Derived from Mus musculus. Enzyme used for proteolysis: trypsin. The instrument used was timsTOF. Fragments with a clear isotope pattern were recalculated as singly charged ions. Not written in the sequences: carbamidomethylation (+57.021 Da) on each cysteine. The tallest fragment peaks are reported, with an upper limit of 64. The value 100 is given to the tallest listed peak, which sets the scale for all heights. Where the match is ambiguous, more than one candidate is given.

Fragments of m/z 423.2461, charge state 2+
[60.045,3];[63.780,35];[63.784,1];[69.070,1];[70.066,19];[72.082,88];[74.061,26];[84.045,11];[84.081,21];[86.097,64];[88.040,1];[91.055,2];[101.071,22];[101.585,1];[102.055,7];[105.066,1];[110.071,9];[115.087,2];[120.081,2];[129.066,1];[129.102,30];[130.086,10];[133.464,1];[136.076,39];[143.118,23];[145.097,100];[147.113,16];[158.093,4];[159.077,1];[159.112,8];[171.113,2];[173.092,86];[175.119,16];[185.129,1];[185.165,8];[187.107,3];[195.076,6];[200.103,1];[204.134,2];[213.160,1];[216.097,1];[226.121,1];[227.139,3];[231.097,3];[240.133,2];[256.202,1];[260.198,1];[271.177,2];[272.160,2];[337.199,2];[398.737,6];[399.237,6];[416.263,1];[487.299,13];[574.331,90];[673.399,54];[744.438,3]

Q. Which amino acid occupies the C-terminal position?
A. R, arginine.

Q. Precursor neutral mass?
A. The value is 844.478 Da, the product of (m/z − 1.00728) and 2.

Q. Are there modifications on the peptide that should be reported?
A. None to report.

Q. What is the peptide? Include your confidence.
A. TAVSAQLR, probability 99%

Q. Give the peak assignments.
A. {"imm. S": 60.05, "imm. V": 72.08, "a1": 74.06, "imm. Q-NH3": 84.05, "imm. L/I": 86.10, "imm. Q": 101.07, "internal AV-CO": 143.12, "a2": 145.10, "y1-NH3": 158.09, "internal SA": 159.08, "internal VS-CO": 159.11, "internal AV": 171.11, "b2": 173.09, "y1": 175.12, "internal VS": 187.11, "internal AQ": 200.10, "y2-NH3": 271.18, "b3": 272.16, "y3-NH3": 399.24, "y3": 416.26, "y4": 487.30, "y5": 574.33, "y6": 673.40, "y7": 744.44}

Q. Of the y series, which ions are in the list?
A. y1, y3, y4, y5, y6 and y7.